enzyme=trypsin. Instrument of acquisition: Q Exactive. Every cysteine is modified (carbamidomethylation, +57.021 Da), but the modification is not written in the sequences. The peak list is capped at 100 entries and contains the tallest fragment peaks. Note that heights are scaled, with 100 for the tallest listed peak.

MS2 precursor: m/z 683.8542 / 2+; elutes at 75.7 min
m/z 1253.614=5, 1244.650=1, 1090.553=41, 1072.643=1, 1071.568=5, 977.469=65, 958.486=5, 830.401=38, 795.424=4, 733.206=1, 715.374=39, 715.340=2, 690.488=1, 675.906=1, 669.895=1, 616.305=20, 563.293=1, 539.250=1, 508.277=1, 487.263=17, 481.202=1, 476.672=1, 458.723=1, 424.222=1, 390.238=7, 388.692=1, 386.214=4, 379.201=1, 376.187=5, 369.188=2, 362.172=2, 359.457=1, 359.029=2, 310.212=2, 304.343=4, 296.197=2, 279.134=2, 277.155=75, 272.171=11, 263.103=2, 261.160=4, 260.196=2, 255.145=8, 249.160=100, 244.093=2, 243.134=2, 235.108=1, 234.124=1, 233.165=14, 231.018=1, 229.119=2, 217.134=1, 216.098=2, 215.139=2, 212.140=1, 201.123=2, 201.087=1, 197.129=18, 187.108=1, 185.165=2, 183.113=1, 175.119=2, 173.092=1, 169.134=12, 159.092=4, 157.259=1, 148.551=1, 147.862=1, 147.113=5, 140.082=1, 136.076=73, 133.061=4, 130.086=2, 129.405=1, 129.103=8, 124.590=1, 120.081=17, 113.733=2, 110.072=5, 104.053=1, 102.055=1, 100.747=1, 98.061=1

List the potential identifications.
IYIFDVETNPR (99%)

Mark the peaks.
a2 249.160, b2 277.155, immonium Y 136.076, y8 977.469, y9 1090.553, y6 715.374, y7 830.401, y5 616.305, immonium F 120.081, y4 487.263, internal-IF-CO 233.165, y2 272.171, y2-NH3 255.145, b3 390.238, y10 1253.614, internal-IFD 376.187, internal-IF 261.160, y3 386.214, internal-VE 229.119, y1 175.119, internal-FD 263.103, y3-NH3 369.188, internal-VE-CO 201.123, internal-FDV 362.172, internal-TN 216.098, immonium E 102.055, internal-YIF 424.222, internal-FD-CO 235.108, internal-YIFD 539.250